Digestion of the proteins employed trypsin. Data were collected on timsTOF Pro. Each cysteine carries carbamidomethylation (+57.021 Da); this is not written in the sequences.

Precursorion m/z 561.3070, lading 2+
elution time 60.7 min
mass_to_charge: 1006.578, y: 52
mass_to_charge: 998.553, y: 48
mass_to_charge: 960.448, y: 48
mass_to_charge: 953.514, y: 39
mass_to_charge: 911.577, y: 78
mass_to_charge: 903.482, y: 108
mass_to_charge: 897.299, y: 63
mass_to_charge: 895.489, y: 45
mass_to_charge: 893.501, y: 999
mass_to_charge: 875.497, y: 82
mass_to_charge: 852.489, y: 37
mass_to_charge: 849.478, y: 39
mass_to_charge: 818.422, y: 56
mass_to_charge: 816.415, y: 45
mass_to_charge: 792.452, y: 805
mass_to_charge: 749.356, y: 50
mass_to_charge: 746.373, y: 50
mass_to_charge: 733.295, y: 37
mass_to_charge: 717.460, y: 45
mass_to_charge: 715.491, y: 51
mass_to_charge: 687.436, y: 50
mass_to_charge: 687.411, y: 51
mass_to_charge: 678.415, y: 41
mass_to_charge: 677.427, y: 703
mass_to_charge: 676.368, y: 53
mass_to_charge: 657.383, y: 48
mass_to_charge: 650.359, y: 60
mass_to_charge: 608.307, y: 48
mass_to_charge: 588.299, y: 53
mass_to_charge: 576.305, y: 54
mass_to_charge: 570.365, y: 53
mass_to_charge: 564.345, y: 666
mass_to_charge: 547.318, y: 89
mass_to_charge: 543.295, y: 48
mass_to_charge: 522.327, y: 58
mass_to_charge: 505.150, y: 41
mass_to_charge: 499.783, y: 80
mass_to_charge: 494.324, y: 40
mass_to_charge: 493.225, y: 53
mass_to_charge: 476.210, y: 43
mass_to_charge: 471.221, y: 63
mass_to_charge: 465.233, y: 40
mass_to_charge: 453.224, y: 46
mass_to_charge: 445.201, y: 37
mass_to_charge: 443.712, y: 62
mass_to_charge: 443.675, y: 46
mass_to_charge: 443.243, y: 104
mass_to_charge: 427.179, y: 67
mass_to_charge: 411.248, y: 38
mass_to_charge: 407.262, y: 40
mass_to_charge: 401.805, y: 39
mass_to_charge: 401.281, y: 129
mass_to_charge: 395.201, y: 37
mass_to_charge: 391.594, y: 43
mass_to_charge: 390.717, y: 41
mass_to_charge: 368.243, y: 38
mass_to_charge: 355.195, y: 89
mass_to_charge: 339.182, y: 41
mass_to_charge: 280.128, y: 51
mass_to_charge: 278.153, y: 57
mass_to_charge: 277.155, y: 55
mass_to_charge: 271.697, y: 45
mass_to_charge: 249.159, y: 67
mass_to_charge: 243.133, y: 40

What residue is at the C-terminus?
Arginine, R.

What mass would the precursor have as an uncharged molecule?
1120.599 Da = 2 × (m/z − 1.00728).

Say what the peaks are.
401.28 -> y3, 564.35 -> y4, 677.43 -> y5, 792.45 -> y6, 893.50 -> y7, 1006.58 -> y8, 547.32 -> y4-NH3, 875.50 -> y7-H2O, 427.18 -> b4-H2O, 443.24 -> int LTDI, 493.23 -> int TDIY

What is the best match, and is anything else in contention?
DLTDIYLLR, 99%

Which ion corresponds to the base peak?
The m/z 893.501 peak is y7, meaning the last 7 residues (TDIYLLR), charge 1+.

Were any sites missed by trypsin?
Missed cleavages: none.

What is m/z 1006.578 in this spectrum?
m/z 1006.578 is y8: the last 8 residues (LTDIYLLR), charge 1+.

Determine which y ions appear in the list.
y3, y4, y5, y6, y7 and y8.